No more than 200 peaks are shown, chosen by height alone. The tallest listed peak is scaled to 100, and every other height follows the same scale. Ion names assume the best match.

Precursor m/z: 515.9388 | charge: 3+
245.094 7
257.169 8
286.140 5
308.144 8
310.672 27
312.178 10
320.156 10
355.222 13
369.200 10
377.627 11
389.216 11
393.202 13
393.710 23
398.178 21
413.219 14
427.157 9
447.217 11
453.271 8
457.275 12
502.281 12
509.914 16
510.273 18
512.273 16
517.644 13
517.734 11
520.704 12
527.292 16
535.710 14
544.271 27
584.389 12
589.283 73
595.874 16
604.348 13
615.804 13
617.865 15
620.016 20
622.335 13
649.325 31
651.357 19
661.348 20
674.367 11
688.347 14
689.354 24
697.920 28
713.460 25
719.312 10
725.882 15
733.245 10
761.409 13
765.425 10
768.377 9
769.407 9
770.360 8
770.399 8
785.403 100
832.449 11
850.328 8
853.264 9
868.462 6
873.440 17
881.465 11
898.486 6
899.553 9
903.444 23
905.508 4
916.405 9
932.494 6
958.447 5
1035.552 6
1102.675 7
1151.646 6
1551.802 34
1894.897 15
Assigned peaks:
369.200,y3
393.202,y7(2+)
398.178,b3
510.273,parent-NH3(3+)
589.283,y5
649.325,b11-NH3(2+)
688.347,y6
761.409,b6
768.377,y7-NH3
785.403,y7
881.465,y8-NH3
898.486,y8
1035.552,y9
Proposed sequence: PNWLHLPVGYHGR (99%)
Theoretical neutral mass: 1544.8001 Da
Precursor error: -3.6 ppm
Share of listed intensity explained: 29%
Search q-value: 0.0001
Precursor neutral mass: 1544.795 Da
Termini: one end was not made by the enzyme
Order not fixed by the main ion series: P1-W3, G9-Y10, H11-R13

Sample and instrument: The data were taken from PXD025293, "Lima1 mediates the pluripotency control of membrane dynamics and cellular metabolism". Sample origin: Mus musculus. Recorded for this sample: treatment: proximity-dependent biotinylation of Lima1 interactors; extract: anti-biotin antibody enrichment of biotinylated peptides. The digest was prepared with trypsin. Instrument used: timsTOF Pro. Charge deconvolution was applied to those fragments whose charge was readable.